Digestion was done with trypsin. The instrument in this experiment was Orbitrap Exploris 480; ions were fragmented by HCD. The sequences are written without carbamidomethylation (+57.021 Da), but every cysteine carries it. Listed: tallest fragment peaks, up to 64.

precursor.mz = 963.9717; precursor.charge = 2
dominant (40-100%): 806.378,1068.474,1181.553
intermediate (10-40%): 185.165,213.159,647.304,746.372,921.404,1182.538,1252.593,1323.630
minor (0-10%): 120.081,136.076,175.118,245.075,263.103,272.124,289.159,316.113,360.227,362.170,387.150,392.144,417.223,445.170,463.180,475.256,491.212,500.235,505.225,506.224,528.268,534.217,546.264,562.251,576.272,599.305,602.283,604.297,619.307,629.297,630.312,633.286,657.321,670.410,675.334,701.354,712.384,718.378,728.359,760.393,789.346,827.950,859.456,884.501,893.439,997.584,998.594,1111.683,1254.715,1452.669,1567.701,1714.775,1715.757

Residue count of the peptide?
16 amino acid residues.

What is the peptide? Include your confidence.
LVFDEAAIFDPYEQNR
Est. probability: 0.90

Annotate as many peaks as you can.
120.081,imm. F
136.076,imm. Y
175.118,y1
185.165,a2
213.159,b2
245.075,DE internal
263.103,FD internal
272.124,EAA internal
289.159,y2
316.113,DEA internal
360.227,b3
362.170,VFD internal
387.150,DEAA internal
392.144,FDE internal
417.223,y3
463.180,FDEA internal
475.256,b4
491.212,VFDE internal
546.264,y4
604.297,b5
657.321,b6-18
675.334,b6
718.378,a7
728.359,b7-18
746.372,b7
789.346,y6-17
806.378,y6
859.456,b8
921.404,y7
1068.474,y8
1181.553,y9
1252.593,y10
1323.630,y11
1452.669,y12
1567.701,y13
1714.775,y14